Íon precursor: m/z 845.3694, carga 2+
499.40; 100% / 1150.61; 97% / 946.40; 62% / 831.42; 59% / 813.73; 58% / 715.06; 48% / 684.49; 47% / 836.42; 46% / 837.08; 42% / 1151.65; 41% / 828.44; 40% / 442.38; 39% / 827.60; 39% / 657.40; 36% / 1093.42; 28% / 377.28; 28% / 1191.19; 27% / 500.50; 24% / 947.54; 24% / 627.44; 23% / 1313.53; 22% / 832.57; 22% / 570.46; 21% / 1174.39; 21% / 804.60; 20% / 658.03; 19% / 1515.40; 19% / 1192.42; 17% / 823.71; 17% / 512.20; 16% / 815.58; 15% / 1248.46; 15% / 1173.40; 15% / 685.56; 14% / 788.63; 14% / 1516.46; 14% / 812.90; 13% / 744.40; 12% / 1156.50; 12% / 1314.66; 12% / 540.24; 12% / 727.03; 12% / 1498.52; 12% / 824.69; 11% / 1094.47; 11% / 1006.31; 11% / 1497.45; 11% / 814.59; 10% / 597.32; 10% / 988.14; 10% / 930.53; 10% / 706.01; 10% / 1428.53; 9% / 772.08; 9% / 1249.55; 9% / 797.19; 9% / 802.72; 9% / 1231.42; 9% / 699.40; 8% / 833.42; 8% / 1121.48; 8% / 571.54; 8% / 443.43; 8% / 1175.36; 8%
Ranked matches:
- FNDYGFDM(+15.99)GGAGPAVR (almost certain)
Monoisotopic mass: 1688.7253 Da | Precursor mass error: -0.6 ppm | Measured neutral mass: 1688.724 Da | Stretches of unproven order: P13-R16
Fragment ions:
499.40; 100% <y(5)> / 1150.61; 97% <y(12)> / 946.40; 62% <y(10)> / 831.42; 59% <y(9)> / 813.73; 58% <?> / 715.06; 48% <y(14) 2+> / 684.49; 47% <y(8)> / 836.42; 46% <parent-H2O 2+> / 837.08; 42% <?> / 1151.65; 41% <y(12) M+1> / 828.44; 40% <?> / 442.38; 39% <y(4)> / 827.60; 39% <?> / 657.40; 36% <y(13) 2+> / 1093.42; 28% <y(11)> / 377.28; 28% <b(3)> / 1191.19; 27% <?> / 500.50; 24% <y(5) M+1> / 947.54; 24% <y(10) M+1> / 627.44; 23% <y(7)> / 1313.53; 22% <y(13)> / 832.57; 22% <y(9) M+1> / 570.46; 21% <y(6)> / 1174.39; 21% <?> / 804.60; 20% <?> / 658.03; 19% <?> / 1515.40; 19% <?> / 1192.42; 17% <?> / 823.71; 17% <?> / 512.20; 16% <a(4)> / 815.58; 15% <?> / 1248.46; 15% <b(12)> / 1173.40; 15% <b(11)-H2O> / 685.56; 14% <y(8) M+1> / 788.63; 14% <?> / 1516.46; 14% <?> / 812.90; 13% <?> / 744.40; 12% <b(6)> / 1156.50; 12% <?> / 1314.66; 12% <y(13) M+1> / 540.24; 12% <b(4)> / 727.03; 12% <?> / 1498.52; 12% <?> / 824.69; 11% <?> / 1094.47; 11% <y(11) M+1> / 1006.31; 11% <b(8)> / 1497.45; 11% <?> / 814.59; 10% <?> / 597.32; 10% <b(5)> / 988.14; 10% <?> / 930.53; 10% <?> / 706.01; 10% <?> / 1428.53; 9% <y(14)> / 772.08; 9% <y(15) 2+> / 1249.55; 9% <b(12) M+1> / 797.19; 9% <?> / 802.72; 9% <?> / 1231.42; 9% <b(12)-NH3> / 699.40; 8% <?> / 833.42; 8% <?> / 1121.48; 8% <?> / 571.54; 8% <y(6) M+1> / 443.43; 8% <y(4) M+1> / 1175.36; 8% <?>

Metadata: The study's record names Bathymodiolus thermophilus and Bathymodiolus azoricus. Experimental condition: material: gill tissue. Digestion was done with trypsin. MS2 resolution: low (0.5 m/z tolerance).